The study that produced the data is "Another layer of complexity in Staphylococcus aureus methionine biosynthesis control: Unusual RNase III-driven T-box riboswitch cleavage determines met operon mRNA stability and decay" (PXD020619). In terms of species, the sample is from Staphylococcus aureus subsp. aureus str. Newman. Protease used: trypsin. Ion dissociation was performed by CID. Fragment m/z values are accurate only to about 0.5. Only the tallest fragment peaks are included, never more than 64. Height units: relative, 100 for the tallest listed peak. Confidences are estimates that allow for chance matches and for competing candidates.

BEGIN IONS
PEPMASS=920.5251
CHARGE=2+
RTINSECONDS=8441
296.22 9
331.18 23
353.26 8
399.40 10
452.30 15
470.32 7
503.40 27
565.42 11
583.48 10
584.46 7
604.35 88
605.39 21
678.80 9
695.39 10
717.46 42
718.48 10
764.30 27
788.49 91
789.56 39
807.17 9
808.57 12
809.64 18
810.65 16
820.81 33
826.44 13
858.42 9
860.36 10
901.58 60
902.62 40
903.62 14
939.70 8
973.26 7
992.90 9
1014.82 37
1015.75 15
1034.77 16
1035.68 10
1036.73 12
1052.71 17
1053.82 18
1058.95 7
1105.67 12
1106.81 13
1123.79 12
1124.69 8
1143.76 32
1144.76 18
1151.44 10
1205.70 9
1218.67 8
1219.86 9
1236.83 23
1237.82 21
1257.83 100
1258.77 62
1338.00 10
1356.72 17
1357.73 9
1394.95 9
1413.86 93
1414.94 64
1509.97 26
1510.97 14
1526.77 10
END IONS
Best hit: LSLIGVNEILAITGDPSK (almost certain)
Chemical formula: C82H142N20O27
Precursor mass error: +0.2 ppm
Cleavages seen: 14 of 17
Specificity: one end was not made by the enzyme
Order not fixed by the main ion series: L1-S2, P16-K18
Peak labels: 331.18 [y3], 503.40 [y5], 604.35 [y6], 717.46 [y7], 788.49 [y8], 901.58 [y9], 1014.82 [y10], 1143.76 [y11], 1257.83 [y12], 1356.72 [y13], 1413.86 [y14], 764.30 [y15 2+], 820.81 [y16 2+], 583.48 [b6], 826.44 [b8], 939.70 [b9], 470.32 [b9 2+], 1052.71 [b10], 1123.79 [b11], 1236.83 [b12], 1338.00 [b13], 1394.95 [b14], 1509.97 [b15], 296.22 [b3-H2O], 565.42 [b6-H2O], 808.57 [b8-H2O], 809.64 [b8-NH3], 1034.77 [b10-H2O], 1105.67 [b11-H2O], 1106.81 [b11-NH3], 1219.86 [b12-NH3], 399.40 [a4], 605.39 [y6 isotope], 718.48 [y7 isotope], 789.56 [y8 isotope], 902.62 [y9 isotope], 1015.75 [y10 isotope], 1124.69 [b11 isotope], 1144.76 [y11 isotope], 1237.82 [b12 isotope], 1258.77 [y12 isotope], 1357.73 [y13 isotope], 1414.94 [y14 isotope], 1510.97 [b15 isotope]